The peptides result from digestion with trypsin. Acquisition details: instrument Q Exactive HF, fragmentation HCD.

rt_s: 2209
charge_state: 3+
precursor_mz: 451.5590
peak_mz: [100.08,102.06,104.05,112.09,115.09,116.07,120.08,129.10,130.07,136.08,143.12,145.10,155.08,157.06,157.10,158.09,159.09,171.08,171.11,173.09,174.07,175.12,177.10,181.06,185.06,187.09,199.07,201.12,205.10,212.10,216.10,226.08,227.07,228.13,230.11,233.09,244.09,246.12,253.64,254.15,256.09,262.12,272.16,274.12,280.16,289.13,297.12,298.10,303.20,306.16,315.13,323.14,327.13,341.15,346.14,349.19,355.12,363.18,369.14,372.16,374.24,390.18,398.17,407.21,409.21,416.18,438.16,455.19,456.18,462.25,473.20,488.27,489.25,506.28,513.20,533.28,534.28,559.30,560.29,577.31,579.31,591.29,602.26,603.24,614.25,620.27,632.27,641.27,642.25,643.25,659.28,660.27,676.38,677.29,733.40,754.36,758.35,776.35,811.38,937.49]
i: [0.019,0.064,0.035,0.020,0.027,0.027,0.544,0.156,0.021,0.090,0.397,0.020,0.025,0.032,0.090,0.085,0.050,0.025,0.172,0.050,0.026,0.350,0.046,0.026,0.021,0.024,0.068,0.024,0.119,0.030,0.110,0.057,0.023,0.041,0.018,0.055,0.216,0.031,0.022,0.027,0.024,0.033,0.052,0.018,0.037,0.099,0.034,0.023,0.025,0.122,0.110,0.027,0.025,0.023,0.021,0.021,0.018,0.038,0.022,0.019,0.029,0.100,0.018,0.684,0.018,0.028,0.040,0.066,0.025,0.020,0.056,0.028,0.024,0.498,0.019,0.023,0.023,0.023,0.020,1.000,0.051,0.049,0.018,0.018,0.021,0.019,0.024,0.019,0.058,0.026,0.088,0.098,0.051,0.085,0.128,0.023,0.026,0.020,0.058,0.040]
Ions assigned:
  102.06 immonium E
  104.05 immonium M
  112.09 immonium R-NH3
  120.08 immonium F
  129.10 int. GV-CO
  143.12 int. VA-CO
  145.10 int. AT-CO
  155.08 int. AT-H2O
  157.10 int. GV
  158.09 y1-NH3
  171.11 int. VA
  173.09 int. AT
  175.12 y1
  201.12 int. VT
  205.10 int. TM-CO
  212.10 int. ATG-H2O
  216.10 a2
  226.08 b2-H2O
  227.07 b2-NH3
  228.13 int. GVA
  230.11 int. ATG
  233.09 int. TM
  244.09 b2
  253.64 y4++
  254.15 int. AVT-H2O
  262.12 int. GFG
  272.16 int. AVT
  280.16 y5-H2O++
  289.13 y2-NH3
  297.12 b3-H2O
  298.10 b3-NH3
  306.16 y2
  315.13 b3
  390.18 y3-NH3
  398.17 b4-H2O
  407.21 y3
  416.18 b4
  455.19 b5-H2O
  473.20 b5
  488.27 y4-H2O
  489.25 y4-NH3
  506.28 y4
  559.30 y5-H2O
  577.31 y5
  602.26 b6-H2O
  603.24 b6-NH3
  620.27 b6
  659.28 b7-H2O
  660.27 b7-NH3
  676.38 y6
  677.29 b7
  733.40 y7
  758.35 b8-H2O
  776.35 b8
  937.49 y9
Peptide: NEATGFGVAVTMR [99%]
Theoretical neutral mass: 1351.6554 Da
Precursor error: -0.2 ppm
Explained intensity: 82%
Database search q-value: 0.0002
Precursor neutral mass: 1351.655 Da
Order not fixed by the main ion series: N1-E2